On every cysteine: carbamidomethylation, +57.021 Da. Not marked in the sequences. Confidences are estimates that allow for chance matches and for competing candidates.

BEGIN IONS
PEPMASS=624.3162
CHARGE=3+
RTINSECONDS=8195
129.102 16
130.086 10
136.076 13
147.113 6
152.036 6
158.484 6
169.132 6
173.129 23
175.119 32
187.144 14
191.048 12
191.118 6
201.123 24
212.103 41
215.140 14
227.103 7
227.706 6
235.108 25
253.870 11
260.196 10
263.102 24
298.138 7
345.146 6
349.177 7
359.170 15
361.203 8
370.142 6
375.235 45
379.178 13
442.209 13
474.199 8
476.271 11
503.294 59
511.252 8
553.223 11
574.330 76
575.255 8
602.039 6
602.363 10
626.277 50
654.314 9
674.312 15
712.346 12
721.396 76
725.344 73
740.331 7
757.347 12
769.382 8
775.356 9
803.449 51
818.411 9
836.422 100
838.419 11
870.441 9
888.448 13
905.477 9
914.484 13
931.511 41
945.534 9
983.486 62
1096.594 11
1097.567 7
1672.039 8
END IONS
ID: VTDPNFTLFDFAQSLR [high]
Chemical formula: C86H127N21O26; Theoretical neutral mass: 1869.9261 Da; Matched intensity: 59%; Bonds covered: 10 of 15; Protein: Uncharacterized protein (NEMVEDRAFT_v1g248472, A7T185); Location: 41-56; Precursor neutral mass: 1869.927 Da
Fragment annotation: 173.13 a2 | 175.12 y1 | 187.14 int(TL-CO) | 201.12 b2 | 212.10 int(PN) | 215.14 int(TL) | 235.11 int(FD-CO) | 263.10 int(FD) | 298.14 b3-H2O | 359.17 int(PNF) | 361.20 y6(2+) | 375.24 y3 | 474.20 int(DPNF) | 503.29 y4 | 574.33 y5 | 674.31 b6 | 721.40 y6 | 757.35 b7-H2O | 769.38 y13-H2O(2+) | 775.36 b7 | 818.41 y7-H2O | 836.42 y7 | 870.44 b8-H2O | 888.45 b8 | 983.49 y8 | 1096.59 y9

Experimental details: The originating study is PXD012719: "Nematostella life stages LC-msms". This sample is of Nematostella vectensis origin. Peptides were produced with trypsin as the protease. Data were collected with HCD fragmentation on Q Exactive.